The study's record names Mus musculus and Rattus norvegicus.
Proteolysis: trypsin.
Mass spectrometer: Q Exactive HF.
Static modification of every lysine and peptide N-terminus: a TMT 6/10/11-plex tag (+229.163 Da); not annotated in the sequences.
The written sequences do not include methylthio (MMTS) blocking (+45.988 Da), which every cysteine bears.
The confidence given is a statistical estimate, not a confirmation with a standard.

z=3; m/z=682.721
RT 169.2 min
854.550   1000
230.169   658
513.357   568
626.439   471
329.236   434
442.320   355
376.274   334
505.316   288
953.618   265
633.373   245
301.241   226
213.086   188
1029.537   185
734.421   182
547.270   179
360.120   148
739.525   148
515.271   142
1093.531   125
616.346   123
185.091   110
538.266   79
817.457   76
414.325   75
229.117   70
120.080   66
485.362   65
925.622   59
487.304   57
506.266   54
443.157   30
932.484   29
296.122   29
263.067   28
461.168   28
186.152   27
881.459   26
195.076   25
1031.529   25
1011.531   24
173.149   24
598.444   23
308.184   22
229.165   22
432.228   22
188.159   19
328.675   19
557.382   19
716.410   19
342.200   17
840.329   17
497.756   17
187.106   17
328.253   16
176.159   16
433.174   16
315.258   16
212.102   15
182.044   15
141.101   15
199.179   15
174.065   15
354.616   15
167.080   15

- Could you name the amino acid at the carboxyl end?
  It is lysine (K).

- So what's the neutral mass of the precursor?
  It comes to 2045.141 Da, via (m/z − 1.00728) × 3.

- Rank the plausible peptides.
  VLALLDVPDM[Oxidation]TQEK (confident, 99%)

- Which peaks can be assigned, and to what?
  185.091 [int PD-CO], 213.086 [int PD], 229.117 [int LD], 230.169 [whole tag], 263.067 [int DM[Oxidation]], 301.241 [a(1)], 308.184 [y(3)-H2O++], 329.236 [b(1)], 342.200 [int LLD], 360.120 [int PDM[Oxidation]], 376.274 [y(1)], 414.325 [a(2)], 432.228 [y(5)-H2O++], 442.320 [b(2)], 461.168 [int PDM[Oxidation]T], 485.362 [a(3)], 487.304 [y(2)-H2O], 505.316 [y(2)], 513.357 [b(3)], 515.271 [y(7)-CH4SO++], 538.266 [y(7)-H2O++], 547.270 [y(7)++], 598.444 [a(4)], 616.346 [y(3)-NH3], 626.439 [b(4)], 633.373 [y(3)], 716.410 [y(4)-H2O], 734.421 [y(4)], 739.525 [b(5)], 817.457 [y(5)-CH4SO], 854.550 [b(6)], 881.459 [y(5)], 925.622 [a(7)], 932.484 [y(6)-CH4SO], 953.618 [b(7)], 1029.537 [y(7)-CH4SO], 1093.531 [y(7)]

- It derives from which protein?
  Golgi-resident adenosine 3',5'-bisphosphate 3'-phosphatase (Bpnt2, Q80V26, Mus musculus), residues 271 to 284; the same sequence is also encoded elsewhere (other genes: 1).

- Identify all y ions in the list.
  y1, y2, y3, y4, y5 and y7.

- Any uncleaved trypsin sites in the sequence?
  The peptide contains none.